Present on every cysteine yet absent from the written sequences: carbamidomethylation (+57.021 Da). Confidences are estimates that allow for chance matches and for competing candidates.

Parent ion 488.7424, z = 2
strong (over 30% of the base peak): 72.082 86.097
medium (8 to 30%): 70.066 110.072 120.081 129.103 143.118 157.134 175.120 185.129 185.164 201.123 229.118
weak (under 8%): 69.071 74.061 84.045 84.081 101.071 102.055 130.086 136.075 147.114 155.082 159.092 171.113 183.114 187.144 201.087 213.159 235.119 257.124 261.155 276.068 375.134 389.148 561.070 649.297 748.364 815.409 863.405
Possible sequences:
1. LDVCDINK, 0.99
Theoretical neutral mass: 975.4695 Da
Matched intensity: 56%
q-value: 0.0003
Order not fixed by the main ion series: L1-D2, C4-I6
Annotation: 72.082 -> Imm-V, 84.081 -> Imm-K-NH3, 86.097 -> Imm-L/I, 129.103 -> y1-H2O, 130.086 -> y1-NH3, 147.114 -> y1, 201.123 -> a2, 229.118 -> b2, 261.155 -> y2, 375.134 -> int(DVC), 389.148 -> int(CDI), 649.297 -> y5, 748.364 -> y6

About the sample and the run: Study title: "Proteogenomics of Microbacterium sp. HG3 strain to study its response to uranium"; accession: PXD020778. Organism(s): Microbacterium sp. The sample: strain: HG3. Protease used: trypsin. Acquisition instrument: Q Exactive HF.